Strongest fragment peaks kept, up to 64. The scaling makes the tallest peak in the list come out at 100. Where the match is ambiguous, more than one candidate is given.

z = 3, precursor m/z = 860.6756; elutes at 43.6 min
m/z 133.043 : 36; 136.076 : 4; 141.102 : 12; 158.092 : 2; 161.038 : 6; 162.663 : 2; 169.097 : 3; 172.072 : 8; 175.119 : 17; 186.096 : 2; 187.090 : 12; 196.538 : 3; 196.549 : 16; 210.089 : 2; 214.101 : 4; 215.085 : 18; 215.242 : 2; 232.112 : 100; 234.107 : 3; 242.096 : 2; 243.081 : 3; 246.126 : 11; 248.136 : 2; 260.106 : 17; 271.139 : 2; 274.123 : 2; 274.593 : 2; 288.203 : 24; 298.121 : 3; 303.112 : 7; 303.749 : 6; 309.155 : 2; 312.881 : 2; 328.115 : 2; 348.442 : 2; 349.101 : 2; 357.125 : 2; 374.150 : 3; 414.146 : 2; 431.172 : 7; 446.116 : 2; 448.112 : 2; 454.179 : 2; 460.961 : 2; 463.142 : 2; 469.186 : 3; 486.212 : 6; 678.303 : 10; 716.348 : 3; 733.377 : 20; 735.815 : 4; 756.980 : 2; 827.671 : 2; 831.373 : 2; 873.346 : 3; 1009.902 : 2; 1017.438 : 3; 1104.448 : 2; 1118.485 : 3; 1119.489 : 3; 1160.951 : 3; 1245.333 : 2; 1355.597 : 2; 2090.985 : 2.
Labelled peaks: 175.12 = y1 +R; 288.20 = y2 +L; 733.38 = y5 +C[Carbamidomethyl]RE; 1355.60 = y11; 678.30 = y11++; 735.82 = y12++ +D; 873.35 = y14++ +C[Carbamidomethyl]D; 1009.90 = y16++ +C[Carbamidomethyl]I; 1160.95 = y19++ +NGM; 260.11 = b2 +C[Carbamidomethyl]V; 374.15 = b3 +N; 431.17 = b4 +G; 158.09 = y1-NH3; 716.35 = y5-NH3; 831.37 = y6-NH3; 1017.44 = y8-NH3; 1118.49 = y9-NH3; 242.10 = b2-H2O; 357.13 = b3-NH3; 414.15 = b4-NH3; 133.04 = a1; 232.11 = a2; 172.07 = internal NG; 246.13 = internal C[Carbamidomethyl]I-CO; 271.14 = internal VNG; 274.12 = internal C[Carbamidomethyl]I; 303.11 = internal NGM; 349.10 = internal GMC[Carbamidomethyl]; 448.11 = internal C[Carbamidomethyl]DDG; 463.14 = internal NGMC[Carbamidomethyl]; 136.08 = Imm-Y; 1119.49 = y9-NH3 iso1
Ranking:
1. C[Carbamidomethyl]VNGMC[Carbamidomethyl]IC[Carbamidomethyl]DDGYTGEDC[Carbamidomethyl]RELR [near certain]
Intensity explained: 71%

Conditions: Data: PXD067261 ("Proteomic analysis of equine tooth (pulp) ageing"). Species: Equus caballus. Sample details: material: dental pulp of cheek tooth; extract: guanidine hydrochloride extract. Enzyme used for proteolysis: trypsin. Mass spectrometer: Q Exactive HF.